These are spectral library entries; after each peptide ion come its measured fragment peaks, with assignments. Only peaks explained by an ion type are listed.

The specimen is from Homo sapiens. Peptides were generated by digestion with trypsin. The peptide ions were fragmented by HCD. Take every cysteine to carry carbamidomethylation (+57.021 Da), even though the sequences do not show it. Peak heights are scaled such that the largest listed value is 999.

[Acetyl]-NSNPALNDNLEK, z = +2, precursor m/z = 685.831
129.066 : 181 <a1>
129.102 : 70 <y1-18>
141.102 : 70 <internal PA-28>
147.113 : 75 <y1>
157.061 : 89 <b1>
169.097 : 108 <internal PA>
202.082 : 61 <internal SN>
216.098 : 76 <a2>
226.082 : 526 <b2-18>
227.066 : 72 <b2-17>
230.077 : 52 <internal ND>
244.092 : 210 <b2>
258.145 : 68 <y2-18>
330.140 : 69 <a3>
340.125 : 235 <b3-18>
341.110 : 105 <b3-17>
358.135 : 260 <b3>
396.224 : 60 <internal NPAL>
457.203 : 56 <internal LNDN>
503.282 : 150 <y4>
507.267 : 210 <y9(2+)>
509.199 : 77 <b5-17>
511.252 : 85 <internal PALND>
618.308 : 75 <y5>
732.352 : 246 <y6>
845.437 : 343 <y7>
916.474 : 164 <y8>
996.505 : 68 <y9-17>
1013.526 : 999 <y9>
1127.568 : 89 <y10>
Match confidence: very high, 99%